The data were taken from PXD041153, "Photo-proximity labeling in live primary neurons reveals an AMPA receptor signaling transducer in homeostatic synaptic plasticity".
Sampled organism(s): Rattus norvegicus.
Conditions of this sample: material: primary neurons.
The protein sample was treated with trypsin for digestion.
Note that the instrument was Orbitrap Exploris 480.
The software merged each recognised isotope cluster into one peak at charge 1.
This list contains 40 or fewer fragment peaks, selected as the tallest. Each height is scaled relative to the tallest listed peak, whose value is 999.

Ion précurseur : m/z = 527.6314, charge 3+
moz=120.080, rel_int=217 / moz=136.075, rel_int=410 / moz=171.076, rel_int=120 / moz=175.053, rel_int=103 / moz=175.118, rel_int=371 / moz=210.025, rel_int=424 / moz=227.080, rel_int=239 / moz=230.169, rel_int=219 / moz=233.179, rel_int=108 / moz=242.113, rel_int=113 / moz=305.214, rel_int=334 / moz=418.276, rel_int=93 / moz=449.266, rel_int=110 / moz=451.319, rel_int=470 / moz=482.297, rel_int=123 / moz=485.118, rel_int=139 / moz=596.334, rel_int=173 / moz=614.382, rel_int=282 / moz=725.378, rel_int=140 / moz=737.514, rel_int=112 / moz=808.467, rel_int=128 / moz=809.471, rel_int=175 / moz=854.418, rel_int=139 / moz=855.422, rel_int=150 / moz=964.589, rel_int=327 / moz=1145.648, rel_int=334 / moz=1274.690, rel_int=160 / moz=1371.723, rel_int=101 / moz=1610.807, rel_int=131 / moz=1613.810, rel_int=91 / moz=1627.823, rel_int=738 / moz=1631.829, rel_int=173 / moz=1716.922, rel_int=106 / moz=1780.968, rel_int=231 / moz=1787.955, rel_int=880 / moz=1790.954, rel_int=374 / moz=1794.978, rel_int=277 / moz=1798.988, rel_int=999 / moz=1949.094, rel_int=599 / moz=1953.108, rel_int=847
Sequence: [TMTpro]-GSFEEIYK[TMTpro] (high)
Modified residues: a TMTpro tag on the N-terminus and a TMTpro tag on K8 | Elemental formula: C61[13C]14H115N11[15N]4O21 | Precursor error: -1.2 ppm | Bonds covered: 6 of 7 | Protein match: RCG40097 (Rras2, F7ESH4) | Organism: Rattus norvegicus
Fragment annotation: 451.32 (y1), 614.38 (y2), 449.27 (b2), 596.33 (b3), 725.38 (b4), 854.42 (b5), 120.08 (immonium F), 136.08 (immonium Y), 305.21 (whole tag), 855.42 (b5 13C)